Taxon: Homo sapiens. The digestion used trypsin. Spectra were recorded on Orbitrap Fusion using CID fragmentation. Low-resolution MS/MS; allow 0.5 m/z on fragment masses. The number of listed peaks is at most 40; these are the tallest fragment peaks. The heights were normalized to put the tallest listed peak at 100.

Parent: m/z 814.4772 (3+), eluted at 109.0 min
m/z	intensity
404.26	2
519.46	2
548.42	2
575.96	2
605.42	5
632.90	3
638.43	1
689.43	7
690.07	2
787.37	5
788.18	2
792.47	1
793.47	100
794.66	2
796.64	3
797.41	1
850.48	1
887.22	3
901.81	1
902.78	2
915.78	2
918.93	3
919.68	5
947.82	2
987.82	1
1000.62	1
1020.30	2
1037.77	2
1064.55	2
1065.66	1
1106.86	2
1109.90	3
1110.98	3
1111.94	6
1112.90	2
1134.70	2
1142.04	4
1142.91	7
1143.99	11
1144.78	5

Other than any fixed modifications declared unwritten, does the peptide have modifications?
Yes, as follows: a TMTpro tag on the N-terminus, oxidation on M3, a TMTpro tag on K11 and a TMTpro tag on K14.

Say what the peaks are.
y3 +GPK[+304.2071]	605.42
y4^2 +K[+304.2071]	519.46
y5^2 +L	575.96
y6^2 +N	632.90
y7^2 +L	689.43
y9^2 +VD	796.64
b7	1064.55
b11^2	918.93
b12^2 +G	947.82
b7 isotope	1065.66

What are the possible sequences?
[+304.2071]-VSM[+15.9949]PDVDLNLK[+304.2071]GPK[+304.2071]
Confidence: 0.99

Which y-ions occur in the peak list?
y3, y4, y5, y6, y7 and y9.